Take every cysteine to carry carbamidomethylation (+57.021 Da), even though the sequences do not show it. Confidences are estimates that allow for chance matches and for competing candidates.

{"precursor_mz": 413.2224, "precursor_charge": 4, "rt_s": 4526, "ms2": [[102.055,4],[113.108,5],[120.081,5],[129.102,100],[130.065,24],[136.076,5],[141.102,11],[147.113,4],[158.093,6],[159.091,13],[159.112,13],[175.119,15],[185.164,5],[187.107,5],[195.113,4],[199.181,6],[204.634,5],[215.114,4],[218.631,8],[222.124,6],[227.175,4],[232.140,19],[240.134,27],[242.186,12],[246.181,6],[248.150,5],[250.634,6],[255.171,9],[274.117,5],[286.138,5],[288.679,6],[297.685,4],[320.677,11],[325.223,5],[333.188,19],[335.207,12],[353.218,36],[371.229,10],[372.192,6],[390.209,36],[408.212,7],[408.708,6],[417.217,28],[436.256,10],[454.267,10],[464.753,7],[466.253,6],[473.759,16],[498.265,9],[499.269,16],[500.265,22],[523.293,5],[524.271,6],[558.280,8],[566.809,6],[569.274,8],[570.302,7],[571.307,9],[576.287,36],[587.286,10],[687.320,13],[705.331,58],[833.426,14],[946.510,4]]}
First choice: EKIM(ox)SVIKEWGTGR 99%
Modifications: oxidation on M4
Theoretical neutral mass: 1648.8607 Da
Precursor mass error: -0.1 ppm
Protein's organism: Mus musculus
Neutral mass: 1648.860 Da
Peak annotations:
- 102.055: a1+
- 158.093: y1-NH3+
- 159.091: W immonium
- 159.112: internal SV-CO
- 175.119: y1+
- 187.107: internal SV
- 215.114: y2-NH3+
- 232.140: y2+
- 240.134: b2-H2O+
- 242.186: internal KI
- 250.634: b4-H2O++
- 333.188: y3+
- 353.218: b3-H2O+
- 371.229: b3+
- 390.209: y4+
- 408.212: y7-H2O++
- 417.217: y7++
- 454.267: b4-CH4SO+
- 473.759: y8++
- 523.293: y9++
- 558.280: y5-H2O+
- 566.809: y10++
- 576.287: y5+
- 587.286: b5-H2O+
- 687.320: y6-H2O+
- 705.331: y6+
- 833.426: y7+
- 946.510: y8+

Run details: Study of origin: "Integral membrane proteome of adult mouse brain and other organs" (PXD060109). The sample is from Mus musculus. Membrane preparations extracted with 100 mM Na2CO3 pH 11, pellets solubilized in ComplexioLyte91, short SDS-PAGE, in-gel tryptic digestion; nanoLC C18 reversed-phase, LTQ Orbitrap XL (also Q Exactive HF-X), label-free quantification. Sample details: genotype: wild type; material: skeletal muscle; extract: integral membrane fraction (carbonate-extracted); time: adult. Protein digestion was performed with trypsin.